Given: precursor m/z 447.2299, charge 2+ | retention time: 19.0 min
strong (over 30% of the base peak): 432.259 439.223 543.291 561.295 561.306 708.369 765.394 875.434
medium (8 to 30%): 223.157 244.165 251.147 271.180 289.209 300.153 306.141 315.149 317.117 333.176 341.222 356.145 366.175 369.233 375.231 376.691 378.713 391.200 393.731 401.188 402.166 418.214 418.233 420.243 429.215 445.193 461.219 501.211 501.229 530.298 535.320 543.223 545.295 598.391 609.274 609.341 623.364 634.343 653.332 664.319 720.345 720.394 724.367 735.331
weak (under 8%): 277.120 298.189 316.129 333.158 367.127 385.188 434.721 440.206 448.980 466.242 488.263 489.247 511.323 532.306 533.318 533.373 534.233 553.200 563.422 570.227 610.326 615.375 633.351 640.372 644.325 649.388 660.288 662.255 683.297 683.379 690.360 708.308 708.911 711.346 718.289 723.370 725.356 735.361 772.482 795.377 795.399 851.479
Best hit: QGFEGSLR
Assignment confidence: near certain
Formula: C38H60N12O13 | Backbone bonds with an ion: 5 of 7 | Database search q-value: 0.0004 | Protein match: 25 kDa outer-membrane immunogenic protein (omp25, Q44664) | Protein's organism: Brucella abortus | Measured neutral mass: 892.445 Da
Peaks accounted for: y4 = 432.259, y5 = 561.295, y5-H2O = 543.291, y7 = 765.394, y6 = 708.369, y3 = 375.231, y2-NH3 = 271.180, b3-H2O = 315.149, b5-H2O = 501.211, b3-NH3 = 316.129, b3 = 333.158, y6-H2O = 690.360

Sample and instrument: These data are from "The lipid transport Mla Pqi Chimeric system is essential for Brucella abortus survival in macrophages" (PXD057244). The material is from Brucella abortus. Experimental condition: material: cell lysate; extract: Strep-tag affinity pull-down of MpcA (MagStrep XT beads). Cleaved with trypsin. What were the spectra measured on? timsTOF Pro.